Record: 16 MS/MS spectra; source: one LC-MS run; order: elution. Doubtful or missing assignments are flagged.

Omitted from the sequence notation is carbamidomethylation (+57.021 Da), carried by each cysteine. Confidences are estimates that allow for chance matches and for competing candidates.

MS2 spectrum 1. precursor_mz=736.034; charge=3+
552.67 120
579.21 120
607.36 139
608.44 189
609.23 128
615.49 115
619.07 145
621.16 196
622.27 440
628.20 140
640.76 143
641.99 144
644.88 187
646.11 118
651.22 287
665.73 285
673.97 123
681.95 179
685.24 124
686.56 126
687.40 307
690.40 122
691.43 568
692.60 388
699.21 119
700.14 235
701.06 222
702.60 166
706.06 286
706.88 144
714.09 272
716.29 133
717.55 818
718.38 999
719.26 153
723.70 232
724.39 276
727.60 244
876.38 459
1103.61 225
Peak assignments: 876.38: y9, 665.73: b11++, 687.40: b19+++, 552.67: y11++ or b9++, 1103.61: y11 or b9
Proposed peptides:
* HTQEHVNEKNIGSSSKPGEK, 60%
Observed mass: 2205.080 Da

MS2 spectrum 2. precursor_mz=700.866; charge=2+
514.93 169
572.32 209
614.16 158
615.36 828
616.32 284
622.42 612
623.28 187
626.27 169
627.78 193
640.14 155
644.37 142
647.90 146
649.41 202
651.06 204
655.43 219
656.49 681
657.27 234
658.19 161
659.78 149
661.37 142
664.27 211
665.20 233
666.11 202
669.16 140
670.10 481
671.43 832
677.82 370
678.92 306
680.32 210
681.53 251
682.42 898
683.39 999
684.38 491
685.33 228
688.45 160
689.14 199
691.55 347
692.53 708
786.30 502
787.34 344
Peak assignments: 615.36: y6, 787.34: y8, 614.16: b5, 671.43: b6, 786.30: b7, 691.55: parent-H2O++, 616.32: y6 isotope
Proposed peptides:
* REKAEGDAAALNR, 90%
Modifications: none
Formula: C56H97N21O21
Bond coverage: 3 of 12
Source protein: Tropomyosin alpha-4 chain (Tpm4, Q6IRU2)
Observed mass: 1399.717 Da
Residues whose order the peaks leave open: R1-E5, A8-R13

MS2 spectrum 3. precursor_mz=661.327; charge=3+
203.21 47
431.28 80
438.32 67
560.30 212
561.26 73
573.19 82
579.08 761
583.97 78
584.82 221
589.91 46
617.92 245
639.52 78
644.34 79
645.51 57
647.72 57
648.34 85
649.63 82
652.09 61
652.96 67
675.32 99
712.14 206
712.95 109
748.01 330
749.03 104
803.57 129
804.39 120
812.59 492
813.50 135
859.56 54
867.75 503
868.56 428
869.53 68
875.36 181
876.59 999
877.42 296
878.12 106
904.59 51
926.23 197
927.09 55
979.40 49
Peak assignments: 675.32: y7, 875.36: y9, 438.32: y9++, 648.34: b7, 812.59: b18++, 904.59: b20++, 803.57: b18-H2O++
Proposed peptides:
* M(+15.99)GTPGTSAGALFLSSASAPSR, 55%
Observed mass: 1980.959 Da

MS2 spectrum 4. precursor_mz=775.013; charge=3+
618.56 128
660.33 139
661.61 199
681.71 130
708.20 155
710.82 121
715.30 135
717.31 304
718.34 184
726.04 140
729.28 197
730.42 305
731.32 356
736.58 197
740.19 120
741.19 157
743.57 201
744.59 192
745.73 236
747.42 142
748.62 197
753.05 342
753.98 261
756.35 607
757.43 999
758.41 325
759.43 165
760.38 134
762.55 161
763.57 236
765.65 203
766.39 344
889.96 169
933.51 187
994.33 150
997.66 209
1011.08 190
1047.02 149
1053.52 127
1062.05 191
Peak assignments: 889.96: y15++, 933.51: y16++, 997.66: y17++, 1062.05: y18++, 730.42: b13-H2O++
Proposed peptides:
* SIEQSCDQDENGNRTSVDLR, 60%
Observed mass: 2322.017 Da

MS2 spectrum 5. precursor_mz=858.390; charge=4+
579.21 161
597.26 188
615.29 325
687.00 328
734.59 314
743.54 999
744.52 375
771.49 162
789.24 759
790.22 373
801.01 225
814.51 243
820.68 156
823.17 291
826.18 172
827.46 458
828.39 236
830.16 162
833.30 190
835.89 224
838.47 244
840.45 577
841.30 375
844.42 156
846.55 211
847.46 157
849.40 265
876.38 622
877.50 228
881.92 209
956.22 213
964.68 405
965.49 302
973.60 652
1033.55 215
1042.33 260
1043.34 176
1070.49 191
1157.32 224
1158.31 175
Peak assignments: 789.24: y7, 876.38: y8, 973.60: y18++, 687.00: b13++, 743.54: b14++, 827.46: b16++, 1042.33: b20++, 1157.32: b22++, 790.22: y7 isotope, 877.50: y8 isotope
Proposed peptides:
* GKQADVADQQTTELPAENGETENQSPASEEEK, 60%
Observed mass: 3429.531 Da

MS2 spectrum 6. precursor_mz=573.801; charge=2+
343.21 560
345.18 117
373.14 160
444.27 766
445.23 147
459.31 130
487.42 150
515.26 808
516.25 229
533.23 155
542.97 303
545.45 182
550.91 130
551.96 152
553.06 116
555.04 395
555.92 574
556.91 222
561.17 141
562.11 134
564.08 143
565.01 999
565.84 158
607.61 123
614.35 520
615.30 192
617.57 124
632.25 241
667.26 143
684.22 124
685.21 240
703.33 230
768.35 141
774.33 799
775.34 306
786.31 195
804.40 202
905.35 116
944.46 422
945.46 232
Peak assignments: 515.26: y4, 614.35: y5, 533.23: b5, 632.25: b6, 565.01: parent-H2O++, 516.25: y4 isotope, 615.30: y5 isotope
Proposed peptides:
* DDGNMVKVLR, 90%
Modifications: none
Formula: C47H83N15O16S
Bond coverage: 2 of 9
Source protein: WD repeat and SOCS box-containing protein 1 (Wsb1, O54927)
Observed mass: 1145.587 Da
Residues whose order the peaks leave open: D1-M5, K7-R10

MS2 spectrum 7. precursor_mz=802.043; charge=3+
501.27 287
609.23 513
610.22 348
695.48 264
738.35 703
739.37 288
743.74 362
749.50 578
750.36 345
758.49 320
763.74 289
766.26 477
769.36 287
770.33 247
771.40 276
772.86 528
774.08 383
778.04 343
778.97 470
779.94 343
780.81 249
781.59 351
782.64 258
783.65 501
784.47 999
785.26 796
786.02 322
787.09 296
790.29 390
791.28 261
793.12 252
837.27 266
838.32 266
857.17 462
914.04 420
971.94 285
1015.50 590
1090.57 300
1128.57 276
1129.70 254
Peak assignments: 609.23: y5, 738.35: y6, 1128.57: y9, 857.17: y14++, 914.04: y15++, 971.94: y16++, 1015.50: y17++, 749.50: y19+++, 771.40: b8-H2O, 739.37: y6 isotope
Proposed peptides:
* ASGCSDNPNHHVNYLEHVVVR, 90%
Modifications: only the fixed ones
Formula: C101H154N34O33S
Bond coverage: 8 of 20
Source protein: Proprotein convertase subtilisin/kexin type 5 (Pcsk5, Q04592)
Observed mass: 2403.107 Da
Residues whose order the peaks leave open: A1-S2, G3-C4, P8-V12, N13-L15, H17-R21

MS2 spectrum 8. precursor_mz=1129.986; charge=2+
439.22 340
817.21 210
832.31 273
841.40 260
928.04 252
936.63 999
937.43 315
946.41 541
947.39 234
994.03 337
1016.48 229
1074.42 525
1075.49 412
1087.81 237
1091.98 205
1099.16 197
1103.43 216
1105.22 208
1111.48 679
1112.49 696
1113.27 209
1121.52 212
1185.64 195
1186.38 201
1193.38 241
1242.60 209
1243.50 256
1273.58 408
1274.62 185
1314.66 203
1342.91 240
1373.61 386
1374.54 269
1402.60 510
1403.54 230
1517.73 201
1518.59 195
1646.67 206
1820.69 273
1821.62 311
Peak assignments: 439.22: y3, 832.31: y6, 946.41: y7, 1074.42: y8, 1273.58: y10, 1402.60: y11, 1517.73: y12, 936.63: y15++, 1820.69: b16, 947.39: y7 isotope, 1075.49: y8 isotope, 1274.62: y10 isotope, 1403.54: y11 isotope, 1518.59: y12 isotope, 1821.62: b16 isotope
Proposed peptides:
* SGENPEQDEAQKNFMDTYR, 90%
Modifications: none
Formula: C93H139N27O37S
Bond coverage: 8 of 18
Source protein: Sterol O-acyltransferase 1 (Soat1, Q61263)
Observed mass: 2257.957 Da
Residues whose order the peaks leave open: S1-N4, P5-Q7, A10-Q11, F14-D16, T17-R19

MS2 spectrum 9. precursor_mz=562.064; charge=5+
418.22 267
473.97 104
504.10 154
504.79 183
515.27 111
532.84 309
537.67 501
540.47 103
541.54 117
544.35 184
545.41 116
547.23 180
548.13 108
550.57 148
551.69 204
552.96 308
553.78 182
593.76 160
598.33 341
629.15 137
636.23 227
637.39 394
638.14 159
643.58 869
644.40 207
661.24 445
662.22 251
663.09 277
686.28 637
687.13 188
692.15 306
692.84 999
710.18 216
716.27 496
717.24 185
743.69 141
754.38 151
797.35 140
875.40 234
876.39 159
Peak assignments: 418.22: y3, 547.23: y4, 661.24: y5, 716.27: b20+++, 686.28: b13++ or b6-NH3, 662.22: y5 isotope
Proposed peptides:
* EAVQKFTGHGAEDSRADQFANEWGR, 90%
Modifications: none
Formula: C120H176N38O41
Bond coverage: 3 of 24
Source protein: Serum amyloid A-3 protein (Saa3, P04918)
Observed mass: 2805.284 Da
Residues whose order the peaks leave open: E1-A20, W23-R25

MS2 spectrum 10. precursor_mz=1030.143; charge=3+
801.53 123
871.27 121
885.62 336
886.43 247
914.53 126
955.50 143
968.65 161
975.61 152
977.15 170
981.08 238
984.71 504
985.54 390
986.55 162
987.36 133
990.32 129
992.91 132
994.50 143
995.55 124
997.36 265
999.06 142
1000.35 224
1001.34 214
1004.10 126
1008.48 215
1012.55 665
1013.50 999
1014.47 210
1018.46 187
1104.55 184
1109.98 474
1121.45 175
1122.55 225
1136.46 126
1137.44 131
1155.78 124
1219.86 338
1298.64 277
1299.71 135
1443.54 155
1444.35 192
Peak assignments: 885.62: y15++, 984.71: y17++, 1109.98: y19++, 871.27: b8, 1008.48: b9, 1121.45: b10
Proposed peptides:
* EGGHIVYDHLPTPSSPHESENEECVRI, 60%
Observed mass: 3087.407 Da

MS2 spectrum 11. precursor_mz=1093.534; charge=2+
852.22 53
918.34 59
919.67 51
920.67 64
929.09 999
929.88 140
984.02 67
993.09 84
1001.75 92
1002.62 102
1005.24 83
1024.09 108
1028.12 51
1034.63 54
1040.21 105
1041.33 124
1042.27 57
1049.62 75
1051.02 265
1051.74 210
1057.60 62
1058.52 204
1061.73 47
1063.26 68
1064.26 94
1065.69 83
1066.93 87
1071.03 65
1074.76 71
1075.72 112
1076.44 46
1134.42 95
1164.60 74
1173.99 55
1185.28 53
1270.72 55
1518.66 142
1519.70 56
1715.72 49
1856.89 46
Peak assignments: 918.34: y8, 1049.62: y9, 1164.60: y10, 1518.66: y13, 852.22: y15++, 1856.89: y17, 929.09: y17++, 993.09: y18++, 984.02: y18-H2O++, 1005.24: b10-NH3, 1519.70: y13 isotope
Proposed peptides:
* SNQPGPSPQEDMANFQVLVK, 90%
Modifications: none
Formula: C94H148N26O32S
Bond coverage: 7 of 19
Source protein: Solute carrier family 15 member 3 (Slc15a3, Q8BPX9)
Observed mass: 2185.053 Da
Residues whose order the peaks leave open: S1-N2, P4-G5, P6-S7, P8-E10, A13-K20

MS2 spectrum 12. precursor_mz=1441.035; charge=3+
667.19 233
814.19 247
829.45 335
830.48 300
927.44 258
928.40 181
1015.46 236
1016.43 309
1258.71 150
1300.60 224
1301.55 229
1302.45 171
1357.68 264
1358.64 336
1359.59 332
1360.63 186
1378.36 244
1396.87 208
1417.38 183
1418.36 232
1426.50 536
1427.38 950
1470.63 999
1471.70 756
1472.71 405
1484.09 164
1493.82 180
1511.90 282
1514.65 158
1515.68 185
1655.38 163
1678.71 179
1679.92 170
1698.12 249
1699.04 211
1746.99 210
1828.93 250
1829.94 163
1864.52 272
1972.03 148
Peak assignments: 829.45: y8, 1015.46: y10, 1358.64: y13, 1514.65: y15, 1426.50: y26++, 1698.12: y32++, 667.19: b6, 814.19: b7, 927.44: b8, 1300.60: b12, 1357.68: b13, 1470.63: b14, 1746.99: b32++, 1417.38: y26-H2O++, 928.40: b8 isotope, 1301.55: b12 isotope, 1359.59: y13 isotope, 1471.70: b14 isotope, 1515.68: y15 isotope
Proposed peptides:
* (+42.01)-SHNSQAFLSTNAGLPPSYETIKEEYGVTELGEPSNSAVVR, 90%
Modifications: acetylation on the N-terminus
Formula: C188H290N50O67
Bond coverage: 10 of 39
Observed mass: 4320.083 Da
Residues whose order the peaks leave open: S1-A6, S9-A12, P15-Y25, G26-V27, T28-L30, G31-E32, P33-R40

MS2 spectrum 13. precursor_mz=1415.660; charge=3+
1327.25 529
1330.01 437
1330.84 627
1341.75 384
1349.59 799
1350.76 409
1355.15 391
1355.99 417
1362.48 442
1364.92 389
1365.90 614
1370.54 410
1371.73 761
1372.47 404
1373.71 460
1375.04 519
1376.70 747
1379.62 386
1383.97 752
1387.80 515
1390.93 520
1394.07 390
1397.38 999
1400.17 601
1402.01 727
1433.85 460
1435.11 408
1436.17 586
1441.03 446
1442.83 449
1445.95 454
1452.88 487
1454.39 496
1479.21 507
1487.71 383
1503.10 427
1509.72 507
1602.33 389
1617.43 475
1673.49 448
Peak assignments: 1365.90: y26++, 1673.49: y31++
Proposed peptides:
* DYCGCMIIEDEEAPISITLDDTKPDGSMPAIMGFILAR, 60%
Observed mass: 4243.958 Da

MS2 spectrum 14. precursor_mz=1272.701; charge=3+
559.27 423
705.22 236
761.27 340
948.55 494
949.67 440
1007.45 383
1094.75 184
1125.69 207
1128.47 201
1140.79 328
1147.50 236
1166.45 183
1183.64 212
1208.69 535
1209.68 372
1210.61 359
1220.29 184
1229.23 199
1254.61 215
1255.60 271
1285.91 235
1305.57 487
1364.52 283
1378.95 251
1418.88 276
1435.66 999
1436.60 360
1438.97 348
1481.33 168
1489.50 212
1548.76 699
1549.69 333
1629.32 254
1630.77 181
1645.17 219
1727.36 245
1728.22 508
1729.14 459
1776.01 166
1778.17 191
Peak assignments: 559.27: y5, 948.55: y8, 1208.69: y10, 1364.52: b12, 1435.66: b13, 1548.76: b14, 1629.32: b28++, 1128.47: b10-H2O, 1727.36: b30-H2O++, 1125.69: b20-H2O++ or y19-H2O++, 1209.68: y10 isotope, 1436.60: b13 isotope, 1549.69: b14 isotope
Proposed peptides:
* QLSLSPEEYVFAALNLYTDIINIFLYILTIIGR, 60%
Observed mass: 3815.081 Da

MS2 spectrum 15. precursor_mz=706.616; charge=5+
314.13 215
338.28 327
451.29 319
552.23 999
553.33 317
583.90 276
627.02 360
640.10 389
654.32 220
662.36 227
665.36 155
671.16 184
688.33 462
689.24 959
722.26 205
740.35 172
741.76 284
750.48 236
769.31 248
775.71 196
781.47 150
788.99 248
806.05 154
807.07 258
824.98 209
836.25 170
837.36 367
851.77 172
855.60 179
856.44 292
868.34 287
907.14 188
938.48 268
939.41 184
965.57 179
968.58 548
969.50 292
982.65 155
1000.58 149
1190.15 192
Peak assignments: 338.28: y2, 451.29: y3, 552.23: y4, 665.36: y5, 722.26: y6, 837.36: y7, 938.48: y8, 627.02: y11++, 662.36: y12++, 775.71: y14++, 824.98: y15++, 314.13: b3, 740.35: b7, 868.34: b9, 640.10: b13++, 856.44: b17++, 553.33: y4 isotope, 939.41: y8 isotope
Proposed peptides:
* SIIPVVMAGIIAIYGLVVAVLIANSLTDGITLYR, 90%
Modifications: none
Formula: C165H278N38O44S
Bond coverage: 16 of 33
Source protein: V-type proton ATPase 16 kDa proteolipid subunit c (Atp6v0c, P63082)
Observed mass: 3528.044 Da
Residues whose order the peaks leave open: S1-I3, P4-M7, A8-G9, I10-I13, Y14-V17, V18-A19, N24-L26, Y33-R34

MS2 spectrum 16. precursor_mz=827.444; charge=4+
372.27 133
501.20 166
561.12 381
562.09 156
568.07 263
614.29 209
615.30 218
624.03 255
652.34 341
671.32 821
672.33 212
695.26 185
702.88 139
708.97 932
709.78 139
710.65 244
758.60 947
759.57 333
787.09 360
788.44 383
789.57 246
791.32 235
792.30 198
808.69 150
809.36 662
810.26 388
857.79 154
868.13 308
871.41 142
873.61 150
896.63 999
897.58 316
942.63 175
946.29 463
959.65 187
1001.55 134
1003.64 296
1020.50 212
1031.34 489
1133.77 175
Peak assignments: 501.20: y5, 614.29: y6, 671.32: y7, 871.41: y9, 942.63: y10, 868.13: y17++, 896.63: y18++, 946.29: y19++, 1031.34: y21++, 1020.50: b10, 624.03: b12++, 787.09: b16++, 1133.77: b22++, 561.12: b5-H2O, 562.09: b5-H2O isotope, 672.33: y7 isotope
Proposed peptides:
* CSMLSSVLAALIGIVGSAYCVIVASLGLAEGPK, 90%
Modifications: only the fixed ones
Formula: C146H248N36O44S3
Bond coverage: 11 of 32
Source protein: Transmembrane 4 L6 family member 1 (Tm4sf1, Q64302)
Observed mass: 3305.747 Da
Residues whose order the peaks leave open: C1-A10, G13-I14, S17-I22, S25-L26, A29-K33

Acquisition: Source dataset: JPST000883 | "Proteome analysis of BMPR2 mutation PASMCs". Source organism: Mus musculus. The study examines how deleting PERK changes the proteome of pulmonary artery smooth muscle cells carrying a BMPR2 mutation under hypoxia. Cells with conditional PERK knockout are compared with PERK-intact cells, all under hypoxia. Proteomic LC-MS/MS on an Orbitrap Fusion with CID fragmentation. The sample: material: pulmonary artery smooth muscle cells; genotype: BMPR2 mutant, PERK conditional knockout; treatment: hypoxia. The proteins underwent trypsin digestion. The mass spectrometer was Orbitrap Fusion ETD. Fragments were measured at unit resolution, so match them within 0.5 m/z.